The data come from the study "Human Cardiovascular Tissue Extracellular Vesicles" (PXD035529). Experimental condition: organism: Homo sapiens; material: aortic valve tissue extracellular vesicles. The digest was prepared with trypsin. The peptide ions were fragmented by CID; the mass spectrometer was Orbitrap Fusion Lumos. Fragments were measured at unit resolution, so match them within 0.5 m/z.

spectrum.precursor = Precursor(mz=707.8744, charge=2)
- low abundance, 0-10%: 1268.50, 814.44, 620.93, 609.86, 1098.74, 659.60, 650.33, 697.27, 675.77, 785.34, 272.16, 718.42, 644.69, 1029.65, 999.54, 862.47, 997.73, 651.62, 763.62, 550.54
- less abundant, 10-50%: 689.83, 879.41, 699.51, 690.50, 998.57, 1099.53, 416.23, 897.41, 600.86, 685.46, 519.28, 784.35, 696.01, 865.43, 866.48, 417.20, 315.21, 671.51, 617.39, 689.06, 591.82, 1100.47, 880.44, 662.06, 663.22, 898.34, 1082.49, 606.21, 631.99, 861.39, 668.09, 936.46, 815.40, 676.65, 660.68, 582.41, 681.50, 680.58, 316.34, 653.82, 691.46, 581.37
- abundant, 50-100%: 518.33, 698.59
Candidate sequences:
- LTAYAM[Dioxidation]TIPFVR (low, 40%)
Observed mass: 1413.734 Da
Annotation: y4 (518.33), y4 M+1 (519.28), y10^2 (600.86), y11^2 (651.62), p-18^2 (698.59), b7 (784.35), b7 M+1 (785.34), b8-18 (879.41), b8-18 M+1 (880.44), b8 (897.41), b8 M+1 (898.34)